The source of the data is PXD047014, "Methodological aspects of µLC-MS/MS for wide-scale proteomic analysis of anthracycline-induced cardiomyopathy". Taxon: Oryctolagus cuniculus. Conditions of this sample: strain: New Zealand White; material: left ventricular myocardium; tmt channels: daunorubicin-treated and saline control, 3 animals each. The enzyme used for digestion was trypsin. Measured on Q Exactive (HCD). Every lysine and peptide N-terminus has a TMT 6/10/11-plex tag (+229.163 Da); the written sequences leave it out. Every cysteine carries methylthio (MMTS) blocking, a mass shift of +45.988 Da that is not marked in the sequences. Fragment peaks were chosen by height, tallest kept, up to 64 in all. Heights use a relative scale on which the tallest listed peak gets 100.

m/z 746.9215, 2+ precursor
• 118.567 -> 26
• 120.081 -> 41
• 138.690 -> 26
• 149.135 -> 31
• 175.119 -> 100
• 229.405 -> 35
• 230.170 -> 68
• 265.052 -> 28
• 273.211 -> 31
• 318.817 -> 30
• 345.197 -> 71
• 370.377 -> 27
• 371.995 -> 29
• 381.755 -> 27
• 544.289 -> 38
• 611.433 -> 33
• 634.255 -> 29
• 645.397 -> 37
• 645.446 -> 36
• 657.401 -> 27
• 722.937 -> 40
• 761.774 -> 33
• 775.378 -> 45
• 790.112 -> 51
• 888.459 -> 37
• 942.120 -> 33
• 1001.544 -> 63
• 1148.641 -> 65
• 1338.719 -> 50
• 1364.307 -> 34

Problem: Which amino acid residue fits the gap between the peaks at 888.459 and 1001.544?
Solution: The gap amounts to 113.085; the matching residue is leucine or isoleucine (L/I) at residue mass 113.084.

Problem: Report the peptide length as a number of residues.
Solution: Residues: 12.

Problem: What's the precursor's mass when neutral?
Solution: 1491.828 Da, i.e. (m/z − 1.00728) × 2.

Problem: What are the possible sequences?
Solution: DAQSGSLLFIGR
Conf.: almost certain
Other candidates: none close

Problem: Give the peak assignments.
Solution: 175.12 y1 | 1148.64 y11 | 345.20 b1 | 544.29 b3 | 775.38 b6 | 888.46 b7 | 1001.54 b8 | 120.08 Imm-F | 230.17 tag ion